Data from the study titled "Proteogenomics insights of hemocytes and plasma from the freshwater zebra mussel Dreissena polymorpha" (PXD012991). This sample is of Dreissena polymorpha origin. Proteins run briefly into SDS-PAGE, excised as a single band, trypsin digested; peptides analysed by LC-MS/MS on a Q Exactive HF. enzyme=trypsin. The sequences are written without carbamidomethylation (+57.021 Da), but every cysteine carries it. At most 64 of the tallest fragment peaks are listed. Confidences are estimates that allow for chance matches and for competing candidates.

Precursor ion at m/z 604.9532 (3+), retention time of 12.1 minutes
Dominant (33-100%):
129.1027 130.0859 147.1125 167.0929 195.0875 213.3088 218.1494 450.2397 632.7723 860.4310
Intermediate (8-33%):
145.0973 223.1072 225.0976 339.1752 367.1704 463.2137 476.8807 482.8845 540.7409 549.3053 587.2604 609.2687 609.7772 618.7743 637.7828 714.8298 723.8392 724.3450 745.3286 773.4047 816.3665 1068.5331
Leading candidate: ATGHSYQAHSSHVTMAK (confidence 99%)
Formula: C76H117N25O25S; Monoisotopic mass: 1811.8373 Da; Mass error: +0.3 ppm; Intensity explained: 76%; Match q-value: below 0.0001
Identified fragments:
y(1): 147.1125
y(2): 218.1494
y(4): 450.2397
y(5): 549.3053
y(7): 773.4047
y(8): 860.4310
y(10): 1068.5331
y(13)^2+: 723.8392
b(4): 367.1704
b(7): 745.3286
b(8): 816.3665
b(12)^2+: 632.7723
y(1)-18: 129.1027
y(1)-17: 130.0859
y(13)-18^2+: 714.8298
a(2): 145.0973
a(4): 339.1752
internal GH-28: 167.0929
internal GH: 195.0875
internal HS: 225.0976
y(13)^2+ 13C: 724.3450